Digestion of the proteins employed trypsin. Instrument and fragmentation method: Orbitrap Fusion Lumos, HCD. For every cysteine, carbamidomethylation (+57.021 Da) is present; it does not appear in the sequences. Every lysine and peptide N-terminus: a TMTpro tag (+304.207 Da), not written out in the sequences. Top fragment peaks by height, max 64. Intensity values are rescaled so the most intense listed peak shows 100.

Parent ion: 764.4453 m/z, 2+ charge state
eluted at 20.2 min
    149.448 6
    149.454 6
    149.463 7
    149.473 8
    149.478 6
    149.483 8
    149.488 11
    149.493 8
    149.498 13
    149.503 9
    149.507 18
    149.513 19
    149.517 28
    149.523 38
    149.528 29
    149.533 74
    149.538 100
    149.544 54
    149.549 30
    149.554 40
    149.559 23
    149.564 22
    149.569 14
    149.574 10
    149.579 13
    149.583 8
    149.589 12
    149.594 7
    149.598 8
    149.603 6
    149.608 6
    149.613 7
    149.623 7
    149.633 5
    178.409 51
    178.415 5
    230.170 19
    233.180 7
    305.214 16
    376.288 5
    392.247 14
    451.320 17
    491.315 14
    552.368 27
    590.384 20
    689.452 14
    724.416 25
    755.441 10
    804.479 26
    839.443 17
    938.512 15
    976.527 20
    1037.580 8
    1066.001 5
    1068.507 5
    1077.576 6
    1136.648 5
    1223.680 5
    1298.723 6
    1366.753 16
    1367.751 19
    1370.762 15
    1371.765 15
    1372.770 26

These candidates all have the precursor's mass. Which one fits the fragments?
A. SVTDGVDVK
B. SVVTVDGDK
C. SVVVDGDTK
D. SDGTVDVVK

Candidate C: SVVVDGDTK.

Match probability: 0.99
Peak assignments: tag ion at 305.214 | b1 at 392.247 | y1 at 451.320 | b2 at 491.315 | y2 at 552.368 | b3 at 590.384 | b4 at 689.452 | y4 at 724.416 | precursor-H2O(2+) at 755.441 | b5 at 804.479 | y5 at 839.443 | y6 at 938.512 | b7 at 976.527 | y7 at 1037.580 | b8 at 1077.576 | y8 at 1136.648